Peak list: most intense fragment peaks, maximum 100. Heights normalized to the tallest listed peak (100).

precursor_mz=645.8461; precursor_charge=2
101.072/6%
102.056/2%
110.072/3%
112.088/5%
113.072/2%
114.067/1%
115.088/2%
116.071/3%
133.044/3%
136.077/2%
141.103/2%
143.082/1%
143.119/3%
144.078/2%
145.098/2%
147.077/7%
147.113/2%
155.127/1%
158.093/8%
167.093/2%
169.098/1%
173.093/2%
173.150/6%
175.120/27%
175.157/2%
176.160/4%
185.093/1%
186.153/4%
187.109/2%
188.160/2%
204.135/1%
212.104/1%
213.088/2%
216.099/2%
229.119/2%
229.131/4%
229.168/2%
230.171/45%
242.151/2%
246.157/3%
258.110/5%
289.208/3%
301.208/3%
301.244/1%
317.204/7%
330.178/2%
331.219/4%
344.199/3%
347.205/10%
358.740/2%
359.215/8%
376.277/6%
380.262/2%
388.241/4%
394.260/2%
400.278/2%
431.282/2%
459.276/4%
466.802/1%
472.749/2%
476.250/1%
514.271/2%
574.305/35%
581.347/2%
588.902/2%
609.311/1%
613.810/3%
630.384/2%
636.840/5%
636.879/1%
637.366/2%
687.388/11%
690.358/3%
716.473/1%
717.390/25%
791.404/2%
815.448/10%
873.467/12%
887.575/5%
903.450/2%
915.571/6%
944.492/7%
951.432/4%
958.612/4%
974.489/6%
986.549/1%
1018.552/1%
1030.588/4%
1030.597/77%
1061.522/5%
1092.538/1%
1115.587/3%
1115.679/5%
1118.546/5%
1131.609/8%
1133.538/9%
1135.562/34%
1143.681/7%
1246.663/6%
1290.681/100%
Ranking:
* (+229.16)-SAADLQETAR	high
Elemental formula: C50[13C]4H92N15[15N]O20
Bond coverage: 9 of 9
Protein: Mg-dependent DNase (H16_A1573, Q0KBB6)
Protein positions: 185-194
Peak identities: Imm-Q at 101.072, Imm-E at 102.056, Imm-R-NH3 at 112.088, y1-NH3 at 158.093, y1 at 175.120, y2-NH3 at 229.131, whole tag at 230.171, y2 at 246.157, internal-AAD at 258.110, a1 at 289.208, b1 at 317.204, y3-NH3 at 330.178, y3 at 347.205, b2 at 388.241, a3 at 431.282, b3 at 459.276, y4 at 476.250, b4 at 574.305, parent-H2O(2+) at 636.840, b5 at 687.388, y6 at 717.390, b6 at 815.448, y8 at 903.450, b7 at 944.492, y9 at 974.489, parent at 1290.681

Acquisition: The sample was obtained from Cupriavidus necator H16. Protease used: trypsin. Measured on Q Exactive. Charge deconvolution was applied to those fragments whose charge was readable.